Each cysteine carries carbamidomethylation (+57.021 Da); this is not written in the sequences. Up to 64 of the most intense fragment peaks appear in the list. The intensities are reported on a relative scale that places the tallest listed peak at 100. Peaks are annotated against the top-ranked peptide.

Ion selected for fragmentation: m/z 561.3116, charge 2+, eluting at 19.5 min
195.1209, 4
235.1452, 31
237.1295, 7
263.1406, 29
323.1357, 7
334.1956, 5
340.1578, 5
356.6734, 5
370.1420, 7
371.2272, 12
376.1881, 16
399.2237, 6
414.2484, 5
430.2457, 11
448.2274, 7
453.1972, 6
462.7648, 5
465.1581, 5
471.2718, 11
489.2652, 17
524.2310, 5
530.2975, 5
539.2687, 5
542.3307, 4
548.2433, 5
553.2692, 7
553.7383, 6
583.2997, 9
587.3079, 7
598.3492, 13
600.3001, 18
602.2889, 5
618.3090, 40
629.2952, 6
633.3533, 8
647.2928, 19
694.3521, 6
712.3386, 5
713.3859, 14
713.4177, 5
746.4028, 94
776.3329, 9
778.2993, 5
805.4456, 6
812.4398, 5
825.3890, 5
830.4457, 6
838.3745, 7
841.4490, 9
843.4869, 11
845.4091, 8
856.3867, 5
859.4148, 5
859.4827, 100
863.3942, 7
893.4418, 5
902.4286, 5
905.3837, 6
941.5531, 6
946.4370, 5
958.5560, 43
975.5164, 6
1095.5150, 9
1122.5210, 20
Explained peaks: y3 at 376.1881; y4 at 489.2652; y5 at 618.3090; y6 at 746.4028; y7 at 859.4827; y7(2+) at 430.2457; y8 at 958.5560; b2 at 263.1406; b5 at 633.3533; b8 at 975.5164; y5-H2O at 600.3001; y8-NH3(2+) at 471.2718; a2 at 235.1452; internal IKE at 371.2272
Peptide candidates: {"YVIKELNDK": 0.99}
PTMs: none
Formula: C51H84N12O16
Calculated mass: 1120.6128 Da
Matched intensity: 56%
Cleavages seen: 7 of 8
Protein: D-galactose/methyl-galactoside binding periplasmic protein MglB (mglB, P0AEE5)
Position in protein: 184-192
Taxon: Escherichia coli
Precursor neutral mass: 1120.609 Da
Peptide ends: one end was not made by the enzyme
Stretches of unproven order: N7-D8

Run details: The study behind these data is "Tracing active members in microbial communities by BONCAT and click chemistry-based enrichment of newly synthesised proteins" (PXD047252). Species in the dataset: Saccharomyces cerevisiae and Escherichia coli str. K-12 substr. W3110. The study develops a workflow to enrich newly synthesised proteins labelled by BONCAT (azidohomoalanine) using click chemistry and streptavidin affinity capture for metaproteomics. It was tested on a mixture of AHA-labelled E. coli shifted from glucose to lactose and unlabelled yeast. It was then applied to a laboratory biogas reactor community shifted from glucose to ethanol. Sample details: extract: newly synthesised protein eluate (amino acid-blocked streptavidin beads). Proteins were subjected to digestion with trypsin. The data come from Bruker Daltonics timsTOF series.